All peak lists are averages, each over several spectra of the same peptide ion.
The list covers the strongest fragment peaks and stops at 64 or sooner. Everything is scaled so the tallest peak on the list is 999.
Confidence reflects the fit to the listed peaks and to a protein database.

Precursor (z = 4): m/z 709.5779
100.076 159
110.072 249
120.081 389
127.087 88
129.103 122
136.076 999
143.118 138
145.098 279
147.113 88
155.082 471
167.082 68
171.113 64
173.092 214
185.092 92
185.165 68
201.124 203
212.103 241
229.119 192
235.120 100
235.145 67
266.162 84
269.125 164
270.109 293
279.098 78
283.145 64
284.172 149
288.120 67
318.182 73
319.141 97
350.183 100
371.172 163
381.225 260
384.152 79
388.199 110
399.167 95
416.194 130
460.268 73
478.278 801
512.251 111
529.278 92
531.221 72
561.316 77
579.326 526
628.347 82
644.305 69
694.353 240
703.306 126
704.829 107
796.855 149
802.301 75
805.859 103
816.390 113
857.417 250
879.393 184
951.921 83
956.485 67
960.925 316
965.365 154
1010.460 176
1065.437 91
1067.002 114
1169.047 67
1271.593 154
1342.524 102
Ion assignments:
| m/z | ion |
|---|---|
| 147.113 | y1 +K |
| 284.172 | y2 +H |
| 381.225 | y3 +P |
| 478.278 | y4 +P |
| 579.326 | y5 +T |
| 694.353 | y6 +D |
| 857.417 | y7 +Y |
| 956.485 | y8 +V |
| 1271.593 | y11 +GEE |
| 704.829 | y12++ +H |
| 805.859 | y14++ +SD |
| 879.393 | y15++ +F |
| 960.925 | y16++ +Y |
| 1010.460 | y17++ +V |
| 1067.002 | y18++ +L |
| 1169.047 | y20++ +GF |
| 173.092 | b2 +AT |
| 288.120 | b3 +D |
| 703.306 | b7 |
| 816.390 | b8 +L |
| 129.103 | y1-H2O |
| 266.162 | y2-H2O |
| 460.268 | y4-H2O |
| 561.316 | y5-H2O |
| 796.855 | y14-H2O++ |
| 951.921 | y16-H2O++ |
| 155.082 | b2-H2O |
| 270.109 | b3-H2O |
| 145.098 | a2 |
| 201.124 | int(EV-CO) |
| 212.103 | int(PN) |
| 229.119 | int(EV) |
| 235.120 | int(PH) |
| 269.125 | int(PNG) |
| 279.098 | int(YD) |
| 318.182 | int(GFL) |
| 319.141 | int(NGF) |
| 384.152 | int(DPNG) |
| 416.194 | int(PNGF) |
| 529.278 | int(PNGFL) |
| 628.347 | int(PNGFLV) |
| 110.072 | Imm-H |
| 120.081 | Imm-F |
| 136.076 | Imm-Y |
Proposed sequence: ATDPNGFLVYFSDHGEEVYDTPPHK [0.99]
Chemical formula: C129H179N31O42
Theoretical neutral mass: 2834.2824 Da
Explained intensity: 82%
Bond coverage: 18 of 24
Order not fixed by the main ion series: A1-T2, P4-N5, G6-F7, S12-D13, G15-E17

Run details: Sample origin: Escherichia coli. Fragmented using HCD.